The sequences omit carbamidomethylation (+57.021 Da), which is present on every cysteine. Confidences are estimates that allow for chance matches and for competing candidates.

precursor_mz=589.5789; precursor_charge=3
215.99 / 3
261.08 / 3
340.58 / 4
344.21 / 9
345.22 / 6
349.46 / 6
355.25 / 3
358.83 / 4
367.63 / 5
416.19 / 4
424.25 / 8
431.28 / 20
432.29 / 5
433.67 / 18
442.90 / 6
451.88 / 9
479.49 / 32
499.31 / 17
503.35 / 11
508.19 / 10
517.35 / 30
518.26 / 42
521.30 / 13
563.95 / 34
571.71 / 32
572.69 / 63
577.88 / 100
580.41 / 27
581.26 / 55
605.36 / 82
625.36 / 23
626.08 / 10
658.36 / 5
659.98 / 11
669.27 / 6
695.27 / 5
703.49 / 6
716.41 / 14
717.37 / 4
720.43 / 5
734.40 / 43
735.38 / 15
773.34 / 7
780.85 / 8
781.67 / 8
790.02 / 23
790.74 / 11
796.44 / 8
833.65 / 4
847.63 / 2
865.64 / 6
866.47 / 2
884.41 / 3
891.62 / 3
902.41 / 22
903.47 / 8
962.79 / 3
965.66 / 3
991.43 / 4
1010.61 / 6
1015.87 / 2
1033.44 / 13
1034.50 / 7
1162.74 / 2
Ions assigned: 344.21 is y2 +YR[+6.0201]; 431.28 is y3 +S; 518.26 is y4 +S; 605.36 is y5 +S; 734.40 is y6 +E; 790.02 is y14(2+); 658.36 is b7; 773.34 is b8 +D; 902.41 is b9 +E; 451.88 is b9(2+); 1033.44 is b10 +M; 517.35 is b10(2+); 716.41 is y6-H2O; 780.85 is y14-H2O(2+); 884.41 is b9-H2O; 508.19 is b10-H2O(2+); 572.69 is b11-H2O(2+); 659.98 is b13-H2O(2+); 625.36 is b12(2+) or y11-H2O(2+); 432.29 is y3 13C; 735.38 is y6 13C; 903.47 is b9 13C; 1034.50 is b10 13C
Best match: STSSHGTDEMESSSYR[+6.0201]
Reliability: firm
Molecular formula: C62[13C]6H105N21O32S
Error: -0.4 ppm
Intensity explained: 49%
Backbone bonds with an ion: 9 of 15
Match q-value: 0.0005
Protein match: PHD finger protein 6 (PHF6, Q8IWS0)
Taxon: Homo sapiens
Residues the ladder does not order: S1-T2, S3-T7, Y15-R16

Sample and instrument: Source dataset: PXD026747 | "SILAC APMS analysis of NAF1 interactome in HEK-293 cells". The sample originates from Homo sapiens. Affinity purification of GFP-tagged H/ACA RNP proteins (NAF1, NHP2, GAR1) from inducible HEK293 cells with SILAC labelling against control cells without the tagged protein. The aim is to map the interactome and the assembly intermediates of box H/ACA RNPs. Recorded for this sample: strain: Flp-In T-REx 293; material: cells; time: 3 h induction. The protease here was trypsin. Data acquired on LTQ Orbitrap Elite. Fragment m/z values are accurate only to about 0.5.